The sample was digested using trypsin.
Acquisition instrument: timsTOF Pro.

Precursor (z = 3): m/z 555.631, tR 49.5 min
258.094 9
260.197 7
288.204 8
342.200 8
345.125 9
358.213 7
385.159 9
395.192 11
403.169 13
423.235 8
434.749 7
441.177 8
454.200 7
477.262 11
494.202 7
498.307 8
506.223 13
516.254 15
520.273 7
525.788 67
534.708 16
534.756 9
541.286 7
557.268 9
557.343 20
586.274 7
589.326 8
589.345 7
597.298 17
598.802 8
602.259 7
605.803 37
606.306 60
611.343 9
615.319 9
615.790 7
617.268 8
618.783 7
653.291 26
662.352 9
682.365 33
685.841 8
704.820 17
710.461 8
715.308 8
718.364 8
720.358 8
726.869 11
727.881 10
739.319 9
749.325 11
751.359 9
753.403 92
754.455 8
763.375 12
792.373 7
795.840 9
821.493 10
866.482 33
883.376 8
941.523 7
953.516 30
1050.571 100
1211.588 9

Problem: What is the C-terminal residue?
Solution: Arginine [R].

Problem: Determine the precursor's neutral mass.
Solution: M = (m/z − 1.00728) × 3 = 1663.871 Da.

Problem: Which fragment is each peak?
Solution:
y9: 1050.571
y6: 753.403
y9++: 525.788
y10++: 605.803
y7: 866.482
y5: 682.365
y8: 953.516
int EIC[Carbamidomethyl]: 403.169
y8++: 477.262
y12++: 726.869
y11++: 662.352
int C[Carbamidomethyl]PS: 345.125
b5: 615.319
y2: 288.204
b3: 342.200

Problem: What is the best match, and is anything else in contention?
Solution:
- VIEIC[Carbamidomethyl]PSLAQEHLR (0.99)

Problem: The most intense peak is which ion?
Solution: It is y9 at m/z 1050.571: the last 9 residues (PSLAQEHLR), charge 1+.

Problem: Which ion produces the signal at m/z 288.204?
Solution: The identity of the m/z 288.204 peak is y2: the last 2 residues (LR), charge 1+.